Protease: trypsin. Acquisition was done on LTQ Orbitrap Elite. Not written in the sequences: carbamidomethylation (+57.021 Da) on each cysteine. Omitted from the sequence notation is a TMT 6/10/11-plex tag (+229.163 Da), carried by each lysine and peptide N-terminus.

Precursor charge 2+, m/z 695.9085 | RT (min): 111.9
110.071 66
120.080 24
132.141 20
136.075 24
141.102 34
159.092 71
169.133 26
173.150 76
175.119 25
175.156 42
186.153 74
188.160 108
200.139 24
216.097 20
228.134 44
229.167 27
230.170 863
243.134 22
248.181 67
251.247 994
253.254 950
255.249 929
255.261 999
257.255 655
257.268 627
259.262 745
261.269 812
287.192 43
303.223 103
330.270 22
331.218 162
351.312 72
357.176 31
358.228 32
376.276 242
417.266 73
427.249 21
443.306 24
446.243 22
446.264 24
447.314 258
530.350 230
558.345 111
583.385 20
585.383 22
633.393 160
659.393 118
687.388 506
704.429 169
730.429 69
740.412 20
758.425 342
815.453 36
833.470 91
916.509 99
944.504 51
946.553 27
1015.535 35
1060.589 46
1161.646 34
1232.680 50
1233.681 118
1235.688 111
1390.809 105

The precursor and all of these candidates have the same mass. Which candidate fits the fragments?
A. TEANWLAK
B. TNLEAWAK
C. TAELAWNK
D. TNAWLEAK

The answer is B. Ion types: b and y; matched: 6 for A, 13 for B, 4 for C and 8 for D.

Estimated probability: 0.99
Fragment assignments: 230.170: cleaved tag, 687.388: b4+, 758.425: b5+, 447.314: y2+, 376.276: y1+, 530.350: a3+, 704.429: y4+, 331.218: b1+, 633.393: y3+, 659.393: a4+, 558.345: b3+, 1390.809: precursor+, 303.223: a1+, 916.509: a6+, 833.470: y5+, 417.266: a2+, 159.092: immonium W, 730.429: a5+, 944.504: b6+, 1060.589: y7+, 1015.535: b7+, 357.176: NLE internal, 946.553: y6+, 427.249: b2-H2O+, 740.412: b5-H2O+